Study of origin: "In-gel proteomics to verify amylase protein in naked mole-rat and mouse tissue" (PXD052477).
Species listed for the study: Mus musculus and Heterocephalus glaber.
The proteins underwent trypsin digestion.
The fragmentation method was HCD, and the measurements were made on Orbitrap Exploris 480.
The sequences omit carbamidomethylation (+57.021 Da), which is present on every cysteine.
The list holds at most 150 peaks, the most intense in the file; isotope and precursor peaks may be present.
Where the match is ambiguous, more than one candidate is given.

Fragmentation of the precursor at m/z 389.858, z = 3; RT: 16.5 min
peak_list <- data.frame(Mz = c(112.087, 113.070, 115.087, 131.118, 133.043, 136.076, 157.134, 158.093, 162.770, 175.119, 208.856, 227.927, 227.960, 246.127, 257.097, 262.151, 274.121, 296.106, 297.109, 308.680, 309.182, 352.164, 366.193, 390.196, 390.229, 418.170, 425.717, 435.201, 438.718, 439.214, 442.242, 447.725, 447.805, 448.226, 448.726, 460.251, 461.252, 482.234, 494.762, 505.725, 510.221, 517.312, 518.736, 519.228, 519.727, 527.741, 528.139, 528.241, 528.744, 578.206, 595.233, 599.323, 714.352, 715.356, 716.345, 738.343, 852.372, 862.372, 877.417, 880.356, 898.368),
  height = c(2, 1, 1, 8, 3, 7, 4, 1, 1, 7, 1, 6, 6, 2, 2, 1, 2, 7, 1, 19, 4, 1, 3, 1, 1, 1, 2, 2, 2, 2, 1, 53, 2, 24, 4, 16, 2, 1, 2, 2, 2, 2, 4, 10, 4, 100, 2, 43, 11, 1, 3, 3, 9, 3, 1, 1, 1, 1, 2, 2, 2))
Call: LCYDRPTSR, probability 99%
Molecular formula: C48H78N16O16S; Matched intensity: 85%; Cleavages seen: 7 of 8; Measured neutral mass: 1166.552 Da; Residues whose order the peaks leave open: P6-T7
Peak identities: {"112.087": "immonium R-NH3", "133.043": "immonium C(cam)", "136.076": "immonium Y", "158.093": "y1-NH3+", "175.119": "y1+", "246.127": "a2+", "262.151": "y2+", "274.121": "b2+", "308.680": "y5++", "309.182": "y5++ 13C", "352.164": "y8+++", "366.193": "y6++", "435.201": "internal-YDR", "438.718": "y7-H2O++", "439.214": "y7-NH3++", "442.242": "y4-H2O+", "447.725": "y7++", "448.226": "y7++ 13C", "448.726": "y7++ 13C2", "460.251": "y4+", "461.252": "y4+ 13C", "518.736": "y8-H2O++", "519.228": "y8-NH3++", "519.727": "y8-NH3++ 13C", "527.741": "y8++", "528.241": "y8++ 13C", "528.744": "y8++ 13C2", "595.233": "internal-CYDR", "599.323": "y5-NH3+", "714.352": "y6-NH3+", "715.356": "y6-NH3+ 13C", "877.417": "y7-NH3+"}